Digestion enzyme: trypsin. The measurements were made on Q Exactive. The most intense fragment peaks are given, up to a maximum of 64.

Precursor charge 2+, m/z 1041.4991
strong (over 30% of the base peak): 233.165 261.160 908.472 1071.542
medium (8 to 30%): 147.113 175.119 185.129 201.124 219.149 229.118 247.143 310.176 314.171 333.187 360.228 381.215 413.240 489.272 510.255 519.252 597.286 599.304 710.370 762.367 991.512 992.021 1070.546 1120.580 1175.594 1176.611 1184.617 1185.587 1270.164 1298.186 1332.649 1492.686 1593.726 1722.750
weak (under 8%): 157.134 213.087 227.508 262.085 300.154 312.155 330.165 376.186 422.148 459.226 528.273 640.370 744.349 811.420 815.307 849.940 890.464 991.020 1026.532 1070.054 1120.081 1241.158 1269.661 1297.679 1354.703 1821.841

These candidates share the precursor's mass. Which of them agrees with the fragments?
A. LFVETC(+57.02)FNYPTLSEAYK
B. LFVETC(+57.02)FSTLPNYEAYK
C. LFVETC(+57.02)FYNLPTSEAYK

Best fit: A
Matched ions (b and y): 18 for A, 13 for B and 15 for C.

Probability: 99%
What each peak is:
y1: 147.113
int LS: 201.124
int FV-CO: 219.149
int VE: 229.118
a2: 233.165
int FV: 247.143
b2: 261.160
int TC(+57.02): 262.085
y2: 310.176
int VET-H2O: 312.155
int VET: 330.165
b3: 360.228
int FVE: 376.186
y3: 381.215
int C(+57.02)FN: 422.148
b4: 489.272
y4: 510.255
y5: 597.286
int PTLSEA: 599.304
y6: 710.370
y7: 811.420
y8-H2O: 890.464
y8: 908.472
y9: 1071.542
y10: 1185.587
y11: 1332.649
y12: 1492.686
y13: 1593.726
y14: 1722.750
y15: 1821.841